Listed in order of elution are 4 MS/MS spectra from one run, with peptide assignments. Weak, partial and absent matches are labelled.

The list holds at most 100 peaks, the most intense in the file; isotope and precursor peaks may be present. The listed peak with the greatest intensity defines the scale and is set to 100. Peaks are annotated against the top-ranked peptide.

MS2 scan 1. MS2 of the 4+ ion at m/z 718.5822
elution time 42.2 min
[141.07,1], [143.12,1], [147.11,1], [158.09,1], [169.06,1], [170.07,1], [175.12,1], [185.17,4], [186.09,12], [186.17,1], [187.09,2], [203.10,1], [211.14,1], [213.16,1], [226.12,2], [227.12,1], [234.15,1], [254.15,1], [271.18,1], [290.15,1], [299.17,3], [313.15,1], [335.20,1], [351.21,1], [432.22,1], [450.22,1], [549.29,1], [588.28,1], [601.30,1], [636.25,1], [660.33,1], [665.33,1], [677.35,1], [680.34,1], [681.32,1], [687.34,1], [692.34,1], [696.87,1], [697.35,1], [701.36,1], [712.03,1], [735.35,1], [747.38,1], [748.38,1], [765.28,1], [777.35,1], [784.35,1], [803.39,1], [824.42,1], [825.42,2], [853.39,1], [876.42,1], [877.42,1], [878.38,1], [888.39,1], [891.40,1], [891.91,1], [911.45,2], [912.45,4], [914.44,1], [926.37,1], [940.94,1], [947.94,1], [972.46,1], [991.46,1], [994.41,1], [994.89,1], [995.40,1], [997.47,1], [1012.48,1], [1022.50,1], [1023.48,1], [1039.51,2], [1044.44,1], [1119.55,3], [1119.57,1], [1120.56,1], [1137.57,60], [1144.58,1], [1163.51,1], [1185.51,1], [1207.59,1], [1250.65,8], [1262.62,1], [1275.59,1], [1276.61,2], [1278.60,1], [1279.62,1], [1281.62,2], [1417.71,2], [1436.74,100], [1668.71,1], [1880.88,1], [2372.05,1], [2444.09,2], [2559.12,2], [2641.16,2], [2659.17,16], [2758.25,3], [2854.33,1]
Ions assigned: no ion series assigned
Hits: unknown

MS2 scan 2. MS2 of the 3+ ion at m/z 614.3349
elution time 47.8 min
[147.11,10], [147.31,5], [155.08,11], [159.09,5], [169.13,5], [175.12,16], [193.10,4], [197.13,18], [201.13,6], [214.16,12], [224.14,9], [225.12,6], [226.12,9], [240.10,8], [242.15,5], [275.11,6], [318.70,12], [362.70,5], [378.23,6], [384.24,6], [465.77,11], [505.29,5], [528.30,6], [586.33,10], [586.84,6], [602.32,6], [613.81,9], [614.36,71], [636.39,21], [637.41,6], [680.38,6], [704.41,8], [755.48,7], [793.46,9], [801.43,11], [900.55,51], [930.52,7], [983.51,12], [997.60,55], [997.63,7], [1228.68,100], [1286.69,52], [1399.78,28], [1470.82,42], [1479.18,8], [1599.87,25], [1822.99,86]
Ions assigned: 175.12 (y1+); 680.38 (y5+); 793.46 (y6+); 930.52 (y7+); 465.77 (y7++); 586.33 (y9++); 1286.69 (y10+); 1399.78 (y11+); 1470.82 (y12+); 1599.87 (y13+); 242.15 (b2+); 224.14 (b2-H2O+); 225.12 (b2-NH3+); 214.16 (a2+)
Hits: {"QLEAIDQLHLEYAK[Methyl]R": "70%", "QLEAIDQLHLE[Methyl]YAKR": "20%"}
The peaks do not settle the modification site.
From protein: Alpha-actinin-4 (ACTN4, O43707)
Species: Homo sapiens

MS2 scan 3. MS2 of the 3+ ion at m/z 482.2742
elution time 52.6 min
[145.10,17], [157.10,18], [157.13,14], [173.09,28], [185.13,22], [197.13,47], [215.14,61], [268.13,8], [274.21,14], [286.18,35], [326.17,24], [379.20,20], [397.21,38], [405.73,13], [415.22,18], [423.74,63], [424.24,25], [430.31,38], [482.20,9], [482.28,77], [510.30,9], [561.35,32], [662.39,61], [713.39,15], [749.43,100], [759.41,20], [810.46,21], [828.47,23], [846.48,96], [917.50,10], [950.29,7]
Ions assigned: 430.31 (y3+); 561.35 (y4+); 662.39 (y5+); 749.43 (y6+); 846.48 (y7+); 423.74 (y7++); 415.22 (b4+); 828.47 (y7-H2O+); 326.17 (b3-H2O+); 397.21 (b4-H2O+); 510.30 (b5-H2O+); 215.14 (a2+); 482.28 (parent+++); 145.10 (internal TA-CO); 157.13 (internal AL-CO); 173.09 (internal TA); 185.13 (internal AL); 286.18 (internal ITA)
Hits: {"EITALAPSTMK[Acetyl]IK": "90%"}
Theoretical neutral mass: 1443.8007 Da
Bond coverage: 6 of 12
Order not shown by the fragments: E1-A4, L5-A6, K11-K13

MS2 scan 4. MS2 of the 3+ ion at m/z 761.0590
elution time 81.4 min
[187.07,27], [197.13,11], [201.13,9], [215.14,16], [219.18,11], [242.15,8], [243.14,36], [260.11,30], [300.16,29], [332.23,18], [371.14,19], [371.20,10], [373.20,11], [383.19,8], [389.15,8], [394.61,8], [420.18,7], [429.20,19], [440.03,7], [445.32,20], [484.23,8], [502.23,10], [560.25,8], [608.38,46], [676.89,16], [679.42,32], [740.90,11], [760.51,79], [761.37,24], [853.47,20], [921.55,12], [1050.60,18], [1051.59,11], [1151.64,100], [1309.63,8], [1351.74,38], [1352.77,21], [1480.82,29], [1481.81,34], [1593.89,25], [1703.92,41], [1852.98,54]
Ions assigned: 332.23 (y2+); 445.32 (y3+); 608.38 (y4+); 679.42 (y5+); 921.55 (y7+); 1050.60 (y8+); 1151.64 (y9+); 1351.74 (y11+); 1480.82 (y12+); 740.90 (y12++); 1593.89 (y13+); 1852.98 (y15+); 187.07 (b2+); 300.16 (b3+); 429.20 (b4+); 560.25 (b5+); 1703.92 (y14-H2O+); 197.13 (internal LT-H2O); 201.13 (internal SL); 215.14 (internal LT); 242.15 (internal QI); 243.14 (internal LE); 260.11 (internal MQ); 371.14 (internal EMQ-H2O); 389.15 (internal EMQ); 502.23 (internal LEMQ); 1481.81 (y12+ isotope)
Hits: {"ADLEMQIESLTEELAYLK[Carbamidomethyl]K": "70%", "ADLEMQIESLTEELAYLKK[Carbamidomethyl]": "5%", "something unlisted": "25%"}
The peaks do not settle the modification site.

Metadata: In terms of species, the sample is from Homo sapiens. Sample conditions: material: laser-microdissected glomeruli (FFPE kidney biopsy); clinical group: C3 glomerulonephritis. Digested with trypsin.